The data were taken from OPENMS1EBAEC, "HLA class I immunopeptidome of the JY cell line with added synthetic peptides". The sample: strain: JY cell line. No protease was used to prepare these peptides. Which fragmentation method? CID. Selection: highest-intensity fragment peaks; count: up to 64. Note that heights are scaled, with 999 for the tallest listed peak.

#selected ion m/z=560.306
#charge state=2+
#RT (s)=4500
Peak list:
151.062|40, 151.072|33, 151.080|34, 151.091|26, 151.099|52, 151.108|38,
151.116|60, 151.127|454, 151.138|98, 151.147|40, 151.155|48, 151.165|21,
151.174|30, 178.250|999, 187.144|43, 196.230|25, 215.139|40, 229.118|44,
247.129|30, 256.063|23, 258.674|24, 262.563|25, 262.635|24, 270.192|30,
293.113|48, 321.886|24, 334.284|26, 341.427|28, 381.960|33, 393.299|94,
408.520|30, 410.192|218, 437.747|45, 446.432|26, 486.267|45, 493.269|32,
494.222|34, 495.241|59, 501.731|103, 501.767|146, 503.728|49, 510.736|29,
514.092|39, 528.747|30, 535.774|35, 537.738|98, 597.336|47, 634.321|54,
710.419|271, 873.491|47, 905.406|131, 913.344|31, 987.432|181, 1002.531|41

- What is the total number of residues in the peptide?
  Peptide length = 9 residues.

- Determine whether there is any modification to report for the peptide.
  No reportable modification.

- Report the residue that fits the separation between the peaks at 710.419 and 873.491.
  The match is tyrosine (Y): gap 163.072, residue mass 163.063.

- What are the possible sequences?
  QLQNLLYEV
Confidence: very likely

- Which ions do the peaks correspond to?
  y2 at 247.13 | y3 at 410.19 | b5 at 597.34 | b6 at 710.42 | b7 at 873.49 | b8 at 1002.53 | y2-H2O at 229.12

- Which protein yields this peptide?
  THO complex subunit 5 (THOC5, Q13769), residues 129 to 137.